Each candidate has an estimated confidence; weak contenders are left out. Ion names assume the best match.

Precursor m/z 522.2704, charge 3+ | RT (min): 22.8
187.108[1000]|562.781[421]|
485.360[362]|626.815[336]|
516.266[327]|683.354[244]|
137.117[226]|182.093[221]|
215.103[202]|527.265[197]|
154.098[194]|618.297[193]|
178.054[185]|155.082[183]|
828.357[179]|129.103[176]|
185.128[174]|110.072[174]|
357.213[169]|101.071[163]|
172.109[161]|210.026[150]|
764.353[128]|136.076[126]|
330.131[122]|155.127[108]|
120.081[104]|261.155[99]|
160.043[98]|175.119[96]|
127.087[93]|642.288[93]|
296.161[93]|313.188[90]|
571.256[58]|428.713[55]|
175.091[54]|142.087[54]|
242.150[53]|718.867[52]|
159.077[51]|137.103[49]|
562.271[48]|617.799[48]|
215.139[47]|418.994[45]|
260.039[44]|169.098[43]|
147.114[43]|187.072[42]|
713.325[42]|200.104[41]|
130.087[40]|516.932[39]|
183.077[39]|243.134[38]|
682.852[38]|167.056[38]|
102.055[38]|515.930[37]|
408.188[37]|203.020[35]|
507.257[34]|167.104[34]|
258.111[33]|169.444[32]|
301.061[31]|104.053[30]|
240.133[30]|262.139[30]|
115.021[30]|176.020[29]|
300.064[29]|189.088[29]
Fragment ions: {"185.128": "y1 +R[Label:13C(6)15N(4)]", "357.213": "y3 +TA", "527.265": "y9++", "562.781": "y10++ +A", "626.815": "y11++ +Q", "683.354": "y12++ +L", "718.867": "y13++ +A", "200.104": "b2 +QA", "313.188": "b3 +L", "618.297": "y11-NH3++", "182.093": "b2-H2O", "183.077": "b2-NH3", "296.161": "b3-NH3", "101.071": "a1", "172.109": "a2", "516.266": "parent-H2O+++", "102.055": "immonium E"}
Best match: QALQASQAER[Label:13C(6)15N(4)]DTAR[Label:13C(6)15N(4)]
Estimated probability: 0.99
Lower-ranked matches: none close
Chemical formula: C49[13C]12H105N15[15N]8O24 | Monoisotopic mass: 1563.7868 Da | Precursor mass error: +1.6 ppm | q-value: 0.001 | Protein: Cingulin (CGN, Q9P2M7)

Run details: The proteins underwent trypsin digestion. Recorded with HCD fragmentation (instrument: Q Exactive).